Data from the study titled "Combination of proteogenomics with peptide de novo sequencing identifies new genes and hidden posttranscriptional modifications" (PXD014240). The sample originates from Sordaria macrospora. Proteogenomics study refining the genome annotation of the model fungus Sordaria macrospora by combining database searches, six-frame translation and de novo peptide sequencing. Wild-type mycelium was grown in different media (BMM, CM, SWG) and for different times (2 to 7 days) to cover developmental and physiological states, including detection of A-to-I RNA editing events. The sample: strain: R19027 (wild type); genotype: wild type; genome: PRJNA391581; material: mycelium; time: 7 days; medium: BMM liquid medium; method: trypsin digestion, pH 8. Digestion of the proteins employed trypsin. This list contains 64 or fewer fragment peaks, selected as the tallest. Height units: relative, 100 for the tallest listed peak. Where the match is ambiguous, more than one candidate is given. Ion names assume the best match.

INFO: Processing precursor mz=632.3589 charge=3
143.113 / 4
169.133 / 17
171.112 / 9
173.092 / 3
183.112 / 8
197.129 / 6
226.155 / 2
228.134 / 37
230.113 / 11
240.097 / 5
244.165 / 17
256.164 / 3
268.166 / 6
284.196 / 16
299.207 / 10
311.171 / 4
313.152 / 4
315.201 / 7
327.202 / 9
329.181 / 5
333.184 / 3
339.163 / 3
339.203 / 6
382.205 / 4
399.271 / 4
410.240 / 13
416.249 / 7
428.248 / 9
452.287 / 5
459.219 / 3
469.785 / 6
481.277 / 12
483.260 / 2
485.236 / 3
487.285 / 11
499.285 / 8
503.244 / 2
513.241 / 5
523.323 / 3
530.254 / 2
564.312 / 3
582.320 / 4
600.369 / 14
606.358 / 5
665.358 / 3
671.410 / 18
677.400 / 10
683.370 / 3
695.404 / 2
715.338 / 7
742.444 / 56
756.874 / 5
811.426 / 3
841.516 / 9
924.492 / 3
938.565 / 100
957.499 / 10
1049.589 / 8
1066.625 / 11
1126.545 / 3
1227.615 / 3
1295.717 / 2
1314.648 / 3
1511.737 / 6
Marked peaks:
- y2 +PK, 244.165
- y3 +A, 315.201
- y4 +T, 416.249
- y5 +A, 487.285
- y6 +L, 600.369
- y7 +A, 671.410
- y8 +A, 742.444
- y9 +V, 841.516
- y10 +P, 938.565
- y10(2+), 469.785
- y11 +Q, 1066.625
- b3 +AGV, 228.134
- b4 +V, 327.202
- b5 +T, 428.248
- b6 +A, 499.285
- b10, 957.499
- y2-18, 226.155
- y11-17, 1049.589
- b5-18, 410.240
- b6-18, 481.277
- b7-18, 582.320
- b8-18, 683.370
- b9-18, 811.426
- a4, 299.207
- int(PV-28), 169.133
- int(VA), 171.112
- int(TA), 173.092
- int(PV), 197.129
- int(TQ), 230.113
- int(GVV), 256.164
- int(PVA), 268.166
- int(PVAA), 339.203
- int(PVAAL), 452.287
- int(TTQQ), 459.219
- int(PVAALA), 523.323
Likeliest peptide: AGVVTATTQQPVAALATAPK [firm]
Modifications: none; Chemical formula: C83H143N23O27; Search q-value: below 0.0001; Source protein: Elongator complex protein 1 (SMACR_06237, A0A8S8ZUJ7); Protein positions: 788-807; Species: Sordaria macrospora